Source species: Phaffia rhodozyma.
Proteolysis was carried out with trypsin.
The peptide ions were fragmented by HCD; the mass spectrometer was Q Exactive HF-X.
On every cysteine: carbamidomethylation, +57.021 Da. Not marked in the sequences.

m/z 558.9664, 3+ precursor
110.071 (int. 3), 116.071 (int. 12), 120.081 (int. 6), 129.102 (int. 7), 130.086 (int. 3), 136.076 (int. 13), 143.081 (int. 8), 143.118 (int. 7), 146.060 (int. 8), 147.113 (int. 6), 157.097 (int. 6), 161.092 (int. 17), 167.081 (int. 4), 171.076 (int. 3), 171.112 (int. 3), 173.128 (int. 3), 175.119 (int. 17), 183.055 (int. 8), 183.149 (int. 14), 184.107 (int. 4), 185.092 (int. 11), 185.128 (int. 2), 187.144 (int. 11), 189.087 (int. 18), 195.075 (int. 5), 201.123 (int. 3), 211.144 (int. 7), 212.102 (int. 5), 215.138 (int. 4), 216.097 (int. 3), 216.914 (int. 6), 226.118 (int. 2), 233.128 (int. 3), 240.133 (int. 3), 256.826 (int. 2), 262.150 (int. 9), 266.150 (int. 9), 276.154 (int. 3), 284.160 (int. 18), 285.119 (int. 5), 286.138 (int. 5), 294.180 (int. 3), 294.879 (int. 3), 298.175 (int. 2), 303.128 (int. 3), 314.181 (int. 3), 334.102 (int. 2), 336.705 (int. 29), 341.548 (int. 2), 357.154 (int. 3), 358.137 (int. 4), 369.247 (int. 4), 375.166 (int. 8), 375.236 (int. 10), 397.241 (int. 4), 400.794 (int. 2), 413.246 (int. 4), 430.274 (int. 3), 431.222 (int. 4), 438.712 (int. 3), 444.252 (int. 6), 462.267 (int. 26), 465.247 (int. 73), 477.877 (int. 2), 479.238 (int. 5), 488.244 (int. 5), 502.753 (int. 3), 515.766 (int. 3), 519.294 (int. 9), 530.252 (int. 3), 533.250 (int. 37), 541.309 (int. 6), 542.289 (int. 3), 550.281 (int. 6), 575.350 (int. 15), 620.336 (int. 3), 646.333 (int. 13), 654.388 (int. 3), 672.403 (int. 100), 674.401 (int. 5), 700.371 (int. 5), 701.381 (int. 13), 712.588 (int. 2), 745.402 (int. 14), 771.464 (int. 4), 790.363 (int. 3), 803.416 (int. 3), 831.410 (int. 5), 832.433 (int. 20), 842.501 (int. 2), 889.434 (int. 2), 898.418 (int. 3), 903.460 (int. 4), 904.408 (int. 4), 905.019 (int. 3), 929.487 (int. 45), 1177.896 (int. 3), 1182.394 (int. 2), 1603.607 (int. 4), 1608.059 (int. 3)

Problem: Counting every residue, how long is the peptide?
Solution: Peptide length = 14 residues.

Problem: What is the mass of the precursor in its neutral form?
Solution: From (m/z − 1.00728) × 3 we get 1673.877 Da.

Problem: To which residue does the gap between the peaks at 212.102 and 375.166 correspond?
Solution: The residue mass of tyrosine (Y) is 163.063, which matches the gap of 163.064.

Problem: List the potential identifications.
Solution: {"NPYSEK(gg)AVPLSSLR": "confident"}

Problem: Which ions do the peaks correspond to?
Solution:
| m/z | ion |
|---|---|
| 175.119 | y1 |
| 375.236 | y3 |
| 462.267 | y4 |
| 575.350 | y5 |
| 672.403 | y6 |
| 336.705 | y6 2+ |
| 771.464 | y7 |
| 842.501 | y8 |
| 212.102 | b2 |
| 375.166 | b3 |
| 904.408 | b7 |
| 444.252 | y4-H2O |
| 654.388 | y6-H2O |
| 413.246 | y8-NH3 2+ |
| 195.075 | b2-NH3 |
| 357.154 | b3-H2O |
| 358.137 | b3-NH3 |
| 184.107 | a2 |
| 298.175 | PLS internal |
| 397.241 | VPLS internal |
| 530.252 | SEK(gg)A internal |
| 542.289 | EK(gg)AV internal |
| 136.076 | immonium Y |